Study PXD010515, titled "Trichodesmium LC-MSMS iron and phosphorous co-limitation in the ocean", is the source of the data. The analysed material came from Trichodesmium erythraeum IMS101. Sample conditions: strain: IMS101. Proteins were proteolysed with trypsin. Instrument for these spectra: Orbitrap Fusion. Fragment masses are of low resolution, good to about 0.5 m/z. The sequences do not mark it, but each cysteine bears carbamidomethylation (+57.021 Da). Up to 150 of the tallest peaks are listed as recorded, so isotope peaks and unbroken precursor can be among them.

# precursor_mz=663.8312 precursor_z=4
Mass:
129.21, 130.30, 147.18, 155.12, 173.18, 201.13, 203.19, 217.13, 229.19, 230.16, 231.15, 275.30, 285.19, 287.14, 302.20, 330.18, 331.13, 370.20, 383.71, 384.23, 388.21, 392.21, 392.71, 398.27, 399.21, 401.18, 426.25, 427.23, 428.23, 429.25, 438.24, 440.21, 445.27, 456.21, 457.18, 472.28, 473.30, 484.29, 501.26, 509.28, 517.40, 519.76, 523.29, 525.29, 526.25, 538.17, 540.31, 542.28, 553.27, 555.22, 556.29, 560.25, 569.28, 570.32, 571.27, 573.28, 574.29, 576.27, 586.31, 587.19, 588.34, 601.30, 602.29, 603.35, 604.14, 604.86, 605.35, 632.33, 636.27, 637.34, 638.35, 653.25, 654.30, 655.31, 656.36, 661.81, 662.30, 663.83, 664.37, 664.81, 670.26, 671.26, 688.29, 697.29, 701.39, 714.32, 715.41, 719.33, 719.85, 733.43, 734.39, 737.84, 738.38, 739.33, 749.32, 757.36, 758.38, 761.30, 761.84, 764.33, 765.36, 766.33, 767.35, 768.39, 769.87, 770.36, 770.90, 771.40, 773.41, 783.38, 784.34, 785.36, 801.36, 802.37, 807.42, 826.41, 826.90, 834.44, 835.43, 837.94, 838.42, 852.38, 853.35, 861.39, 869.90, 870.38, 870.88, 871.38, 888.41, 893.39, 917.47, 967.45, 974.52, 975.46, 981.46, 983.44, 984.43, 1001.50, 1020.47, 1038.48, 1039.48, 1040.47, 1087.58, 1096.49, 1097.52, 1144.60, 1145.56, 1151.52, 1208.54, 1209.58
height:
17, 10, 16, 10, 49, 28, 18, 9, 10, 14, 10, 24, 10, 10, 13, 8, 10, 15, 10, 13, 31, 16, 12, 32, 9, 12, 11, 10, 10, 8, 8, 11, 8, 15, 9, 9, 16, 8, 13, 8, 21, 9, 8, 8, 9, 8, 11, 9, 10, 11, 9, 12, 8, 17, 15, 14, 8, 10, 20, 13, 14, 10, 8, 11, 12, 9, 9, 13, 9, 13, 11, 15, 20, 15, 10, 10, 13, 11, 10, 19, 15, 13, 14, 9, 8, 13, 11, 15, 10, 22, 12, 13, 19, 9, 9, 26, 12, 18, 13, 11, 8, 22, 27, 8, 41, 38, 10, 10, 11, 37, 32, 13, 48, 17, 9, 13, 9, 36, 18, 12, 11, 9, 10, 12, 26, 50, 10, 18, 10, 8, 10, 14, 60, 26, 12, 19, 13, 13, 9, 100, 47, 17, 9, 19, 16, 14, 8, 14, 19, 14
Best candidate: IDKDNQSISITDNGIGM(ox)TTDEIKK
Conf.: secure, 99%
Chemical formula: C109H186N30O44S; Calculated monoisotopic mass: 2651.2960 Da; Precursor mass error: -0.1 ppm; Share of listed intensity explained: 33%; Backbone bonds with an ion: 21 of 23; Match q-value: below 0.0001; Neutral mass: 2651.296 Da; Order taken from the database: I1-D2, K3-D4
Annotation: y9 (1038.48); y16(2+) (870.38); b7 (801.36); y9 M+1 (1039.48); y14(2+) (769.87); b7-H2O (783.38); y7 (834.44); y3 (388.21); a2 (201.13); y2 (275.30); y6 (733.43); y4 (517.40); b5 (586.31); b9-H2O (983.44); y11 (1208.54); y7 M+1 (835.43); b7 M+1 (802.37); y1 (147.18); y13(2+) (719.33); y10 (1151.52); y11 M+1 (1209.58); b6 (714.32); y5 (632.33); b9 (1001.50); y15(2+) (826.41); y8 (981.46); y6 M+1 (734.39); y12(2+) (661.81); b2 (229.19); b4 (472.28); y9-H2O (1020.47); b6-NH3 (697.29); b5-NH3 (569.28)